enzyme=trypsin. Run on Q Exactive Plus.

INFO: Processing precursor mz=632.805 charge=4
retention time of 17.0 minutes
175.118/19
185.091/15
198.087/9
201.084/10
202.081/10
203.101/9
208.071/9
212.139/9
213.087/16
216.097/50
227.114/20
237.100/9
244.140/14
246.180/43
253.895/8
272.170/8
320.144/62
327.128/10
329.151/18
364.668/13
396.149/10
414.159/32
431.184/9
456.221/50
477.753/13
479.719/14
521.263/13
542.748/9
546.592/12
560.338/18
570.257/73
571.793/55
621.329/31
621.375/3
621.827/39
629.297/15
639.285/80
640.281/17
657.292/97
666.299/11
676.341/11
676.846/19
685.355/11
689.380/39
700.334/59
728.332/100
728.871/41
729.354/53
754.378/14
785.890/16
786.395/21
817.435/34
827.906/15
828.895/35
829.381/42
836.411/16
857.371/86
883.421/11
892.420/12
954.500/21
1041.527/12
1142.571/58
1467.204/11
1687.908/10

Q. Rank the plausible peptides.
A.
1) SRPDNSAETNSQVTSHQEGSGLVK, probability 99%

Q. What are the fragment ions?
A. PD-CO internal = 185.091; TN-H2O internal = 198.087; AE internal = 201.084; NS internal = 202.081; PD internal = 213.087; TN internal = 216.097; b2-NH3 = 227.114; b2 = 244.140; y2 = 246.180; b6-H2O^2 = 320.144; PDN internal = 327.128; b6^2 = 329.151; b7^2 = 364.668; PDNS internal = 414.159; TNSQ internal = 431.184; b4 = 456.221; y9^2 = 477.753; b9^2 = 479.719; y10^2 = 521.263; y6 = 560.338; b5 = 570.257; y11^2 = 571.793; y12^2 = 621.329; y12^2 iso1 = 621.827; a6 = 629.297; b6-H2O = 639.285; b6 = 657.292; y13-H2O^2 = 676.341; y13-NH3^2 = 676.846; y13^2 = 685.355; y7 = 689.380; a7 = 700.334; b7 = 728.332; y14^2 = 728.871; y15^2 = 785.890; y15^2 iso1 = 786.395; y8 = 817.435; y16-NH3^2 = 827.906; a8 = 829.381; y16^2 = 836.411; b8 = 857.371; y17-NH3^2 = 892.420; y9 = 954.500; y10 = 1041.527; y11 = 1142.571